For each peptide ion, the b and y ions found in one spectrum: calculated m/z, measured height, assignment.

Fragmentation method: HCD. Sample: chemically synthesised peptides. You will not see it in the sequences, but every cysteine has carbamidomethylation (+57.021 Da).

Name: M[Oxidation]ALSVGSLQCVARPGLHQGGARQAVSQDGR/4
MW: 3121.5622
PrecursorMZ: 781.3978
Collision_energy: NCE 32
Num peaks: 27
175.119 5 y1
219.080 52 b2
232.140 39 y2
332.164 51 b3
419.196 7 b4
518.264 2 b5
630.665 1 y18+++
662.318 2 b7
665.335 2 y13++
740.710 3 y21+++
772.390 6 b15++
775.402 3 b8
783.396 7 y22+++
790.406 2 y15++
821.091 7 y23+++
821.422 9 b24+++
850.102 13 y24+++
860.422 3 y8
867.443 5 y17++
869.109 86 y25+++
902.132 36 y26+++
903.460 5 b9
926.141 7 b27+++
931.142 100 y27+++
968.837 38 y28+++
992.516 8 y29+++
1281.163 8 b25++

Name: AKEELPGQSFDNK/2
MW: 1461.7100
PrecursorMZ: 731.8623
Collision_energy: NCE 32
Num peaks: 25
147.113 4 y1
200.139 22 b2
261.156 16 y2
329.182 12 b3
376.183 6 y3
446.712 3 y8++
458.225 11 b4
503.254 1 y9++
523.251 6 y4
571.309 17 b5
610.283 11 y5
668.361 2 b6
696.344 5 y12++
725.383 1 b7
738.342 2 y6
795.363 9 y7
853.441 2 b8
892.416 100 y8
940.473 1 b9
1005.500 13 y9
1087.542 1 b10
1134.543 6 y10
1202.569 3 b11
1263.585 12 y11
1316.612 1 b12

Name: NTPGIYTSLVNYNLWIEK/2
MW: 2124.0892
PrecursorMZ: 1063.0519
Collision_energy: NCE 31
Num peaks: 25
147.113 20 y1
216.098 46 b2
276.155 44 y2
313.151 1 b3
370.172 25 b4
389.239 50 y3
483.256 18 b5
575.319 77 y4
646.320 12 b6
688.403 28 y5
747.367 7 b7
802.446 37 y6
834.399 4 b8
947.483 23 b9
955.507 100 y16++
965.509 32 y7
1006.030 2 y17++
1079.552 86 y8
1178.620 78 y9
1291.704 33 y10
1378.737 57 y11
1479.784 53 y12
1642.848 42 y13
1812.953 2 y15
1910.006 3 y16

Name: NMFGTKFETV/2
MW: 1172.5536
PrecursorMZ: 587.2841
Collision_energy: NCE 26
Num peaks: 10
118.086 12 y1
219.134 20 y2
246.091 44 b2
393.159 27 b3
623.340 6 y5
724.388 5 y6
781.409 53 y7
928.477 100 y8
955.434 12 b8
1056.482 10 b9